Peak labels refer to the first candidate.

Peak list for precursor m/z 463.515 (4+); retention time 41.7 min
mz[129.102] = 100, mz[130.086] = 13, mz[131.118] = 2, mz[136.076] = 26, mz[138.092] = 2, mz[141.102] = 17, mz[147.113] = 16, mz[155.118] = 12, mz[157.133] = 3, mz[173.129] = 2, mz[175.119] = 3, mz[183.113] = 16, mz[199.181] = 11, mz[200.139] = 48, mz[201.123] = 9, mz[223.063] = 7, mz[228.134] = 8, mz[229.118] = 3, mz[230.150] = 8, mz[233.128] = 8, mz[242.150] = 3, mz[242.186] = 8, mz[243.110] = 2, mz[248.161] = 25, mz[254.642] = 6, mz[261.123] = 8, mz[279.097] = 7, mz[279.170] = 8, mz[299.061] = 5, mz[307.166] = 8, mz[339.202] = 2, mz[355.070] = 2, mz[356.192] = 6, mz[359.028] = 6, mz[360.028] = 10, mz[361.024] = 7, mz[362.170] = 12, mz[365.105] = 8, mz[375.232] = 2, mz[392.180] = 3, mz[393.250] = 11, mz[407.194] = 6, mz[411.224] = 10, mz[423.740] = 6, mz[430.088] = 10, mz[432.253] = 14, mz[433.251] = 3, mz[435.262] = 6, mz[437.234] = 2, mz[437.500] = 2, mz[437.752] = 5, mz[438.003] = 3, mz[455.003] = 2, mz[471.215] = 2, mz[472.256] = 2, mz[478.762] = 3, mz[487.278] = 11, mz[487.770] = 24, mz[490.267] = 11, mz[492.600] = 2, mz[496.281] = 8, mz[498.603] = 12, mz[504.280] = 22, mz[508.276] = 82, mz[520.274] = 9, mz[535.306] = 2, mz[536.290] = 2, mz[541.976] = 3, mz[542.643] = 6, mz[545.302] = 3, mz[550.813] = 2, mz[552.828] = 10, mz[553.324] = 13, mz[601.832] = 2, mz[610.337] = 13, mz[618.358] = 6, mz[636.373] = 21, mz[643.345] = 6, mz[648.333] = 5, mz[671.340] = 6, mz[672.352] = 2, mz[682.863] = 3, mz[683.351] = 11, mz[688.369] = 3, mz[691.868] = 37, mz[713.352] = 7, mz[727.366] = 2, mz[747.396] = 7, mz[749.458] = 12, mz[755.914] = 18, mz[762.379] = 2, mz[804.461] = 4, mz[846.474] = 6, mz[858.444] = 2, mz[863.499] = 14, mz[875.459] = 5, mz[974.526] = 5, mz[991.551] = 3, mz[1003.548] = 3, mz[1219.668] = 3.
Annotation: [(147.113, "y1 +K"), (248.161, "y2 +T"), (411.224, "y3 +Y"), (508.276, "y4 +P"), (254.642, "y4²⁺"), (636.373, "y5 +K"), (749.458, "y6 +L"), (375.232, "y6²⁺"), (863.499, "y7 +N"), (432.253, "y7²⁺"), (991.551, "y8 +Q"), (496.281, "y8²⁺"), (552.828, "y9²⁺ +L"), (1219.668, "y10 +D"), (610.337, "y10²⁺"), (691.868, "y11²⁺ +Y"), (755.914, "y12²⁺ +K"), (504.280, "y12³⁺"), (541.976, "y13³⁺ +I"), (228.134, "b2 +NL"), (747.396, "b6"), (129.102, "y1-H2O"), (130.086, "y1-NH3"), (230.150, "y2-H2O"), (490.267, "y4-H2O"), (618.358, "y5-H2O"), (846.474, "y7-NH3"), (423.740, "y7-NH3²⁺"), (974.526, "y8-NH3"), (487.278, "y8-H2O²⁺"), (487.770, "y8-NH3²⁺"), (682.863, "y11-H2O²⁺"), (683.351, "y11-NH3²⁺"), (200.139, "a2"), (201.123, "int DL-CO"), (229.118, "int DL"), (233.128, "int PY-CO"), (242.150, "int LQ"), (242.186, "int IK"), (243.110, "int QN"), (261.123, "int PY"), (279.097, "int YD"), (356.192, "int LQN"), (362.170, "int PYT"), (392.180, "int YDL"), (407.194, "int KYD"), (520.274, "int IKYD"), (136.076, "imm. Y")]
First choice: NLIKYDLQNLKPYTK (0.99)
PTMs: none; Molecular formula: C86H139N21O24; Monoisotopic mass: 1850.0302 Da; Explained intensity: 72%; Backbone bonds with an ion: 13 of 14; Organism: Homo sapiens

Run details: The sample was taken from Homo sapiens. The sample: material: extracellular vesicles from monocyte-derived macrophages. The protease used was trypsin. Fragmentation | HCD.